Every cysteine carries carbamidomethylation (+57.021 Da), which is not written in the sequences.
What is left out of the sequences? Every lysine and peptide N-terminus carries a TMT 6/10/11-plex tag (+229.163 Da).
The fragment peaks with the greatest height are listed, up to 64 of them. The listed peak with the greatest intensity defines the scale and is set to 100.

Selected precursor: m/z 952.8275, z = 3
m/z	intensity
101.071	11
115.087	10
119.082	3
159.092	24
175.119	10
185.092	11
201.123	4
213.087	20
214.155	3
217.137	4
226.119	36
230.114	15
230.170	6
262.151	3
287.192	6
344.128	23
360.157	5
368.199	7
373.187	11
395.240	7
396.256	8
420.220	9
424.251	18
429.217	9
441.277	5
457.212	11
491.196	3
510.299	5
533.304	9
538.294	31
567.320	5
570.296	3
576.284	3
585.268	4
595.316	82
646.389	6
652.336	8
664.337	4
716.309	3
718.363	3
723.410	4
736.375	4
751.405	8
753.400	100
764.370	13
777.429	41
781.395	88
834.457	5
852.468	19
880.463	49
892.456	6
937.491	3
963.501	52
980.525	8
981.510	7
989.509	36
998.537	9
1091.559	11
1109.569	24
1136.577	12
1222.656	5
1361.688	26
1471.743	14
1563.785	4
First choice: GHNGWVTQIATTPQFPDMILSASR - almost certain
Mods: only the fixed ones
Formula: C124[13C]4H199N34[15N]O37S
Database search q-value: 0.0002
Protein's organism: Homo sapiens
Observed mass: 2855.461 Da
Residues the ladder does not order: P13-Q14, S21-A22
Labelled peaks: {"a5": 753.400, "b5": 781.395, "b4": 595.316, "b7-H2O": 963.501, "b6": 880.463, "y7": 777.429, "y9": 989.509, "int(PQ)": 226.119, "b3": 538.294, "y12": 1361.688, "b8": 1109.569, "W immonium": 159.092, "int(PDM)": 344.128, "int(PD)": 213.087, "a6": 852.468, "b2": 424.251, "int(TQ)": 230.114, "b5-NH3": 764.370, "y10": 1136.577, "b8-H2O": 1091.559, "int(PQF)": 373.187, "Q immonium": 101.071, "int(PD-CO)": 185.092, "int(PDMI)": 457.212, "y1": 175.119, "y5": 533.304, "y4": 420.220, "a2": 396.256, "b7": 981.510, "intact tag": 230.170, "y8": 892.456, "b1": 287.192, "y6": 646.389, "b9": 1222.656, "int(FPD)": 360.157, "a3": 510.299, "a4": 567.320, "int(PQFPD)": 585.268, "int(VT)": 201.123, "y14": 1563.785, "int(FPDM)": 491.196, "int(PDMIL)": 570.296, "y2": 262.151, "int(PQFPDM)": 716.309}

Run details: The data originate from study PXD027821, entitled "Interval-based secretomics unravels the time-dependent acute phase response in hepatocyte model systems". Taxon: Homo sapiens. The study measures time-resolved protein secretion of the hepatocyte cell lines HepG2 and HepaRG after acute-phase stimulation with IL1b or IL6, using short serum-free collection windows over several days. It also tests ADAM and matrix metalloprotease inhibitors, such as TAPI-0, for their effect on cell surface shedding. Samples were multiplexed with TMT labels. Sample details: material: secretome (cell culture supernatant). Digestion was done with trypsin. Instrument of acquisition: Q Exactive.